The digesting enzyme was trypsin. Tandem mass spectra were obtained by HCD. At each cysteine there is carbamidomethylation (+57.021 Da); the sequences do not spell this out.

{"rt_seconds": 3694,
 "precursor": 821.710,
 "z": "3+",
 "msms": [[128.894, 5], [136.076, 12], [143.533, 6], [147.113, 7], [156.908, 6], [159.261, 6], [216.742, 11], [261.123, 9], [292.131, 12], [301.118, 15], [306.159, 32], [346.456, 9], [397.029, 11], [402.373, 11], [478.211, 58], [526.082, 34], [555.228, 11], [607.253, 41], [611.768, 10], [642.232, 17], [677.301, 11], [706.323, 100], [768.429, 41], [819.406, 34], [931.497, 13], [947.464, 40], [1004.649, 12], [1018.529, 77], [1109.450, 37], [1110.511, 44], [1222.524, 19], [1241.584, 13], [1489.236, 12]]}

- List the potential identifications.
  ANDPDEGPNAQIMYQIVEGDMR (prob. 90%)

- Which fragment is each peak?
  m/z 136.08: immonium Y
m/z 292.13: internal YQ
m/z 301.12: b3+
m/z 306.16: y2+
m/z 478.21: y4+
m/z 607.25: y5+
m/z 642.23: b6+
m/z 706.32: y6+
m/z 819.41: y7+
m/z 947.46: y8+
m/z 1109.45: b11+
m/z 1110.51: y9+
m/z 1222.52: b12+
m/z 1241.58: y10+

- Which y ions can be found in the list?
  y2, y4, y5, y6, y7, y8, y9 and y10.

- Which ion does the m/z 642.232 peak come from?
  mz=642.232; ion=b6+; description=the first 6 residues (ANDPDE), charge 1+

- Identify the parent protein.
  Cadherin EGF LAG seven-pass G-type receptor 1 (CELSR1, Q9NYQ6), residues 1023 to 1044.